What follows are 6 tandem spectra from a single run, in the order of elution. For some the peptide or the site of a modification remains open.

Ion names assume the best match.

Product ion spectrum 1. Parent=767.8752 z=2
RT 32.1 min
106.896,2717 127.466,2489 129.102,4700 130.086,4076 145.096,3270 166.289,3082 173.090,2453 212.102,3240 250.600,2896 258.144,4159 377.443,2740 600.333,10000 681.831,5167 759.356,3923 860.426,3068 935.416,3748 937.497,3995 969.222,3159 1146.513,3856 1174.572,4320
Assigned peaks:
600.33 → y5
860.43 → y7 +ME
1174.57 → y10 +GEK
681.83 → y12++ +ST
173.09 → b2 +AT
935.42 → b9
1146.51 → b11 +PN
129.10 → y1-H2O
130.09 → y1-NH3
258.14 → y2-H2O
145.10 → a2
759.36 → precursor-NH3++
212.10 → int(PN)
Leading candidate: ATSTGEKMEPNIEK
Estimated probability: 90%
Formula: C63H107N17O25S | Mass error: +0.9 ppm | Backbone bonds with an ion: 5 of 13 | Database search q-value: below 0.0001

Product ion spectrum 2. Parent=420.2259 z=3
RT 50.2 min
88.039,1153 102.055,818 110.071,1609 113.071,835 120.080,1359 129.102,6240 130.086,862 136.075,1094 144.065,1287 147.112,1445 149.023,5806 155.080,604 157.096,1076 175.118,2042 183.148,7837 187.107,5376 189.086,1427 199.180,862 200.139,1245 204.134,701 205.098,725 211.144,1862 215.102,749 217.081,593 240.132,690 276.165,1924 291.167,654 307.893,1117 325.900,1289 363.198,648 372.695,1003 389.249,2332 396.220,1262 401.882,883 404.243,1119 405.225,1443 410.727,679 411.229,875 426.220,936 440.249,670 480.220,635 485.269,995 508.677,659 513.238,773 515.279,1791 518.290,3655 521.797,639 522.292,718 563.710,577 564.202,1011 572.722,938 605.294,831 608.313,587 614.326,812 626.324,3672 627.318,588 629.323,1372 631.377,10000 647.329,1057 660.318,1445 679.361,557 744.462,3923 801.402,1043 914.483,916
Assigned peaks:
175.12 → y1 +R
276.17 → y2 +T
389.25 → y3 +I
518.29 → y4 +E
647.33 → y5 +E
372.70 → y6++ +P
801.40 → y7 +G
914.48 → y8 +L
521.80 → y9++ +K
217.08 → b2 +DT
515.28 → b5 +KLG
629.32 → y5-H2O
440.25 → b4-H2O
88.04 → a1
189.09 → a2
102.06 → Imm-E
Leading candidate: DTKLGPEEITR
Estimated probability: 99%
Formula: C53H91N15O20 | Mass error: -0.5 ppm | Backbone bonds with an ion: 9 of 10 | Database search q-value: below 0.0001

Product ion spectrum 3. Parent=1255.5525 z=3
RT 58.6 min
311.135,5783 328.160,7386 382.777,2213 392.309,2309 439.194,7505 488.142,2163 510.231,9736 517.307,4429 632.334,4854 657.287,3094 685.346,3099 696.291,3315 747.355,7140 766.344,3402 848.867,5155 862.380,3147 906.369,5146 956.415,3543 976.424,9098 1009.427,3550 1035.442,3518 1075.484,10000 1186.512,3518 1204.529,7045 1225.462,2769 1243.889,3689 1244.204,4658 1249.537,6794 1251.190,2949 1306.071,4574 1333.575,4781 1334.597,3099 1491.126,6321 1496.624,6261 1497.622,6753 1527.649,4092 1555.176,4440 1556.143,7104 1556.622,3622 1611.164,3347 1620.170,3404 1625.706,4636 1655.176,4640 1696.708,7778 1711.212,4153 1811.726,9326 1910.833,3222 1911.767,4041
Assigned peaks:
517.31 → y4
632.33 → y5 +D
747.36 → y6 +D
862.38 → y7 +D
976.42 → y8 +N
1075.48 → y9 +V
1204.53 → y10 +E
1333.58 → y11 +E
1496.62 → y12 +Y
1625.71 → y13 +E
1696.71 → y14 +A
848.87 → y14++
1811.73 → y15 +D
906.37 → y15++
1910.83 → y16 +V
1491.13 → y27++
1555.18 → y29++ +GA
1655.18 → y31++ +AE
328.16 → b3 +QAQ
1186.51 → y10-H2O
1611.16 → y30-NH3++
311.14 → b3-NH3
439.19 → b4-NH3
510.23 → b5-NH3
696.29 → b7-NH3
766.34 → b8-H2O
1009.43 → b11-NH3
1249.54 → precursor-H2O+++
1497.62 → y12 isotope
Leading candidate: QAQQAEGAGNAEGKADDNVVDAEYEEVNDDDQNKK
Estimated probability: 90%
Formula: C151H234N46O67 | Mass error: +1.0 ppm | Backbone bonds with an ion: 17 of 34 | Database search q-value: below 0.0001

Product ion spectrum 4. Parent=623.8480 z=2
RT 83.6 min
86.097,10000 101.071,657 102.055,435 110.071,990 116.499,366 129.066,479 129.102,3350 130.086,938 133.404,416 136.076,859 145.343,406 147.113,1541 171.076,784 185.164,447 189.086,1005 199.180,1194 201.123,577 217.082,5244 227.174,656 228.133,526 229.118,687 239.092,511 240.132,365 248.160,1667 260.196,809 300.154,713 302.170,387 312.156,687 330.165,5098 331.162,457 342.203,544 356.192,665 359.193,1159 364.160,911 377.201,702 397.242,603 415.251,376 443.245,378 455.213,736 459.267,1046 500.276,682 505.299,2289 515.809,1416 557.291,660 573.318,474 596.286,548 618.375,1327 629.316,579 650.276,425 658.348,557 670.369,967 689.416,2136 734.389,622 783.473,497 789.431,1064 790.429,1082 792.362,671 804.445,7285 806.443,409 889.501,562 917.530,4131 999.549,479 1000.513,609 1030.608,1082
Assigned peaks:
147.11 → y1 +K
248.16 → y2 +T
377.20 → y3 +E
505.30 → y4 +K
618.38 → y5 +I
689.42 → y6 +A
804.45 → y7 +D
917.53 → y8 +L
459.27 → y8++
1030.61 → y9 +L
515.81 → y9++
573.32 → y10++ +D
217.08 → b2 +TD
330.17 → b3 +L
443.25 → b4 +L
629.32 → b6 +DA
999.55 → b9 +IKE
500.28 → b9++
129.10 → y1-H2O
130.09 → y1-NH3
359.19 → y3-H2O
312.16 → b3-H2O
189.09 → a2
302.17 → a3
415.25 → a4
199.18 → int(LL-CO)
201.12 → int(DL-CO)
227.17 → int(LL)
229.12 → int(DL)
300.15 → int(LDA)
342.20 → int(DLL)
86.10 → Imm-L/I
102.06 → Imm-E
Leading candidate: TDLLDAIKETK
Estimated probability: 99%
Formula: C54H95N13O20 | Mass error: -0.1 ppm | Backbone bonds with an ion: 10 of 10 | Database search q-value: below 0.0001

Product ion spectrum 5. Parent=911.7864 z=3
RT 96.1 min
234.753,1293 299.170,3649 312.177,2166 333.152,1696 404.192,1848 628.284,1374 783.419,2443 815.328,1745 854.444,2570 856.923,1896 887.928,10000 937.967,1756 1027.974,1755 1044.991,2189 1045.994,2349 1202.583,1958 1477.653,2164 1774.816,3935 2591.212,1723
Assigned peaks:
312.18 → y2 +HR
854.44 → y8
887.93 → y17++
299.17 → b3 +IGQ
333.15 → int(GQF)
404.19 → int(GQFA)
Leading candidate: IGQFAGAGSAVPVTGFANSM[+15.9949]ASAALEHR
Estimated probability: 60%
Other contenders: something else (confidence 40%)

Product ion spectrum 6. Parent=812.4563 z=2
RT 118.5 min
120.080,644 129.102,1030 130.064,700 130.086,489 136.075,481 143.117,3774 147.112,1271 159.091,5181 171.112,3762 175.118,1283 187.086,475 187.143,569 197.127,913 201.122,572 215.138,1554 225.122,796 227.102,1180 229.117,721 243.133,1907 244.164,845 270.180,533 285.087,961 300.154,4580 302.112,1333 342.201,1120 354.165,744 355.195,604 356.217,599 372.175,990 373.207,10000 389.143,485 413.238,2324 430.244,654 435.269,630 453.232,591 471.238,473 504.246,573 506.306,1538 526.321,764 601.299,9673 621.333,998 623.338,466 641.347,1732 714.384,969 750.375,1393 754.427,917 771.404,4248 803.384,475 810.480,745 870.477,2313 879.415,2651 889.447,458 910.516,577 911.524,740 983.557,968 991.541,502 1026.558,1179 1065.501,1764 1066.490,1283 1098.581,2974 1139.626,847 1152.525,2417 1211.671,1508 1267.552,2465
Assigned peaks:
147.11 → y1 +K
373.21 → y3 +PE
504.25 → y4 +M
601.30 → y5 +P
714.38 → y6 +I
771.40 → y7 +G
870.48 → y8 +V
983.56 → y9 +L
1098.58 → y10 +D
1211.67 → y11 +L
171.11 → b2 +AV
300.15 → b3 +E
413.24 → b4 +L
526.32 → b5 +L
641.35 → b6 +D
754.43 → b7 +L
910.52 → b9 +VG
129.10 → y1-H2O
130.09 → y1-NH3
355.20 → y3-H2O
623.34 → b6-H2O
143.12 → a2
201.12 → int(VE-CO)
215.14 → int(EL-CO)
225.12 → int(EL-H2O)
227.10 → int(PE)
229.12 → int(VE)
243.13 → int(EL)
270.18 → int(LVG)
342.20 → int(VEL)
356.22 → int(ELL)
Leading candidate: AVELLDLVGIPMPEK
Estimated probability: 99%
Formula: C74H126N16O22S | Mass error: +1.7 ppm | Backbone bonds with an ion: 12 of 14 | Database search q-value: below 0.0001
Likely co-fragmented peptide: GLWDSWEEDAFIR, charge 2, m/z 812.38; its peaks: y1 175.12, y3 435.27, y4 506.31, y5 621.33, y6 750.38, y7 879.42, y8 1065.50, y9 1152.53, y10 1267.55

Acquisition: Sample from Bacillus atrophaeus ATCC 9372. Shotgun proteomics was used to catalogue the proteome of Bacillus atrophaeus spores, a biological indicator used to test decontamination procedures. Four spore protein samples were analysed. Conditions of this sample: strain: ATCC 9372; material: spores; extract: SDS-PAGE single band, trypsin digest. Cleavage enzyme: trypsin. The peptides were measured on Q Exactive HF.